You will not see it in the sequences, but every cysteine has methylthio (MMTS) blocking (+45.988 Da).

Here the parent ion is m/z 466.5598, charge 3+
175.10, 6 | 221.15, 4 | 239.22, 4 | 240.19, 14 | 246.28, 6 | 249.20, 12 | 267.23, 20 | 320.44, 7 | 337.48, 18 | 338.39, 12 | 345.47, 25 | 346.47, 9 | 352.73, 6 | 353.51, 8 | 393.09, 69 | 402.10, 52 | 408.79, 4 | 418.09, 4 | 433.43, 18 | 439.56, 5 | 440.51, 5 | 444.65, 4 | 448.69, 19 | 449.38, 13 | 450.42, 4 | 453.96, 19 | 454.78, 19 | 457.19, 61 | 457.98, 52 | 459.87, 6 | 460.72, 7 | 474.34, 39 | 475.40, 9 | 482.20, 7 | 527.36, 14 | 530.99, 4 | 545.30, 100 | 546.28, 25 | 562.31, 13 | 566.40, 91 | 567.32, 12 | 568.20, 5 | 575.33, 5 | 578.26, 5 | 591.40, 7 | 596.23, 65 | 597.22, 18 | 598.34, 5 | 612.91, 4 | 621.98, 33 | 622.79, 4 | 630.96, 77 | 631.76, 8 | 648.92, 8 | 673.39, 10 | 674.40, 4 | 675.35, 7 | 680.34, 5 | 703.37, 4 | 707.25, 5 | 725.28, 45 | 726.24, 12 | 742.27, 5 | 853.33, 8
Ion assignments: 175.10 -> y1 +R | 246.28 -> y2 +A | 474.34 -> y4 +EV | 545.30 -> y5 +A | 673.39 -> y6 +K | 337.48 -> y6 2+ | 402.10 -> y7 2+ +E | 530.99 -> y9 2+ +EE | 566.40 -> y10 2+ +A | 630.96 -> y11 2+ +E | 267.23 -> b2 +HE | 596.23 -> b5 +AEE | 725.28 -> b6 +E | 853.33 -> b7 +K | 249.20 -> b2-H2O | 578.26 -> b5-H2O | 707.25 -> b6-H2O | 453.96 -> b8-H2O 2+ | 239.22 -> a2 | 527.36 -> b9 2+ or y5-H2O | 475.40 -> y4 M+1 | 546.28 -> y5 M+1 | 597.22 -> b5 M+1 | 674.40 -> y6 M+1 | 726.24 -> b6 M+1
Call: HEAEEEKAEVAR (secure, 99%)
PTMs: none
Precursor mass error: -0.5 ppm
Backbone bonds with an ion: 9 of 11
Protein: T-complex protein 1 subunit beta (BEMITA_LOCUS2601, A0A7S5HFZ9)
Position in protein: 12-23
Observed mass: 1396.658 Da

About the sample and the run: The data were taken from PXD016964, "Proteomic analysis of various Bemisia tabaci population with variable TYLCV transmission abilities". Sample source (organism): Bemisia tabaci. Recorded for this sample: material: whole adult insects; medium: cotton seedlings. The protease here was trypsin. Data were collected on LTQ Orbitrap Velos. The fragment scans are low resolution (about ±0.5 m/z).